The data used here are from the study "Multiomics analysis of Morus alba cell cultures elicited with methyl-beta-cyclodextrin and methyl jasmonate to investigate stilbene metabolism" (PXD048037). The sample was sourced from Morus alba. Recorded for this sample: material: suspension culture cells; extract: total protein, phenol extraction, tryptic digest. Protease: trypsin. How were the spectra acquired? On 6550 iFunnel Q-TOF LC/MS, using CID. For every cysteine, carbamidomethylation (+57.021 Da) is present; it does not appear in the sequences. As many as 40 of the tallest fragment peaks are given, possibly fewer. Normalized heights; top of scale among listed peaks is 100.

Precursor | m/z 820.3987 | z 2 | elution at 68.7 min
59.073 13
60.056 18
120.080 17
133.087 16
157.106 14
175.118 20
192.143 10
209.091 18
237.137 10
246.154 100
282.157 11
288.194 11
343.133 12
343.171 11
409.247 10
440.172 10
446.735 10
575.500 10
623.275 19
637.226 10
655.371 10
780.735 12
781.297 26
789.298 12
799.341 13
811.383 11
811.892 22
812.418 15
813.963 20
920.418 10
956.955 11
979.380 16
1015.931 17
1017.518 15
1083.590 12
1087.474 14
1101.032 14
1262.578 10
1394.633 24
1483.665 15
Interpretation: RPPGYAFIDFDDAR
Confidence in the match: 90%
Alternatives: nothing close
Modified residues: none; Calculated monoisotopic mass: 1638.7791 Da; Intensity explained: 44%; Bond coverage: 4 of 13; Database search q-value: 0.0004; Precursor neutral mass: 1638.783 Da
Peak identities: 175.118 -> y1, 246.154 -> y2, 623.275 -> y5, 1483.665 -> y13, 1017.518 -> b9, 1394.633 -> b12, 157.106 -> y1-H2O, 343.171 -> y3-H2O, 237.137 -> b2-NH3, 1262.578 -> b11-NH3, 811.383 -> p-H2O++, 811.892 -> p-NH3++, 120.080 -> immonium F